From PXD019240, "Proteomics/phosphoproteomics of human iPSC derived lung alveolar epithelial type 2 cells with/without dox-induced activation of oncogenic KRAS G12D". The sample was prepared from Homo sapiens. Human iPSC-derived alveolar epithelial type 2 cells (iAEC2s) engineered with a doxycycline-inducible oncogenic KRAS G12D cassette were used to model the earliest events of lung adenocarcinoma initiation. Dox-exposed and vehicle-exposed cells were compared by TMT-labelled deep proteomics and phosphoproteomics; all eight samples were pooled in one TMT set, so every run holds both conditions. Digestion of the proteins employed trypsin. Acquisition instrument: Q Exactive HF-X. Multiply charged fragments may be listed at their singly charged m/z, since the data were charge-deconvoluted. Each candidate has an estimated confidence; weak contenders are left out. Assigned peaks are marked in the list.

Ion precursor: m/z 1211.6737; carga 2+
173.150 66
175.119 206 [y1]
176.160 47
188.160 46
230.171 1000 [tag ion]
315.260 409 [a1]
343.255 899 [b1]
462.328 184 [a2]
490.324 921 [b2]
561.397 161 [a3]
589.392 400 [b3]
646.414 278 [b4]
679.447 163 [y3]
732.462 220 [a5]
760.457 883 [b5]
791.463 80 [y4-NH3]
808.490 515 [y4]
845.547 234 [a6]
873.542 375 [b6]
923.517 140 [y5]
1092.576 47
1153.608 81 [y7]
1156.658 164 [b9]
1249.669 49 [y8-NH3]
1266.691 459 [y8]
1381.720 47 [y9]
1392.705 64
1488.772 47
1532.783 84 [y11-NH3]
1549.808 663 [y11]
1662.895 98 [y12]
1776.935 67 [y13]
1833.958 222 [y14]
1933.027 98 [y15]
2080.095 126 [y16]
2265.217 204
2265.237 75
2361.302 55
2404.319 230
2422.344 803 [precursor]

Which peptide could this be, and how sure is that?
[+229.1629]-LFVGNLPADITEDEFK[+229.1629]R, firm, 99%

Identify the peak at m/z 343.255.
The ion b1 accounts for m/z 343.255: the first residue (L), charge 1+.